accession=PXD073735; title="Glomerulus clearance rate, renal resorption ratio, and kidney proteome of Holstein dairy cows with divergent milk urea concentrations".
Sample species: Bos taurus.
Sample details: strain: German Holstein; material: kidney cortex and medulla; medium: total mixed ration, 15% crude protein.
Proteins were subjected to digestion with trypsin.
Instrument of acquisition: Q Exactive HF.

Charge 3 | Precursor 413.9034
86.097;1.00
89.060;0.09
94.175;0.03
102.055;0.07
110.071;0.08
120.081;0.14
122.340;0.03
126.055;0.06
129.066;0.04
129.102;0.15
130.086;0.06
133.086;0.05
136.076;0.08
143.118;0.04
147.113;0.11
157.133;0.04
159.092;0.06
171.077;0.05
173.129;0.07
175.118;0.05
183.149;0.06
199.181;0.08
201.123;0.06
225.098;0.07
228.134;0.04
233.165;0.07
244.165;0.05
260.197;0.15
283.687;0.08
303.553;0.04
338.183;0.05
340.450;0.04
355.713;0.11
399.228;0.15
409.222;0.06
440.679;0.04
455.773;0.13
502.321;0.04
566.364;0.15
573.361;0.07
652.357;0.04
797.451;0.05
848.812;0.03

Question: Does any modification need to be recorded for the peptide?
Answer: Negative.

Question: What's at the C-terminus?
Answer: Lysine, K.

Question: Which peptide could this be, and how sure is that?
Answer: ESLLSHAIELK (99%)

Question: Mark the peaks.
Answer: [(86.097, "imm. L/I"), (399.228, "y7++"), (129.102, "y1-H2O+"), (260.197, "y2+"), (455.773, "y8++"), (147.113, "y1+"), (355.713, "y6++"), (110.071, "imm. H"), (102.055, "a1+"), (173.129, "int SL-CO"), (225.098, "int SH"), (573.361, "y5+"), (130.086, "y1-NH3+"), (409.222, "int LSHA"), (201.123, "int SL"), (797.451, "y7+"), (338.183, "int LSH"), (502.321, "y4+")]

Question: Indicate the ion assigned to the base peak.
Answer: The ion at m/z 86.097 is imm. L/I, corresponding to the immonium ion of leucine or isoleucine.

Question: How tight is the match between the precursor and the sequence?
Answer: The calculated m/z equals 413.9030; accordingly, the error equals +1.1 ppm.

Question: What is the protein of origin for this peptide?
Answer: Phospholipase A-2-activating protein (PLAA, A7Z055), residues 682 to 692.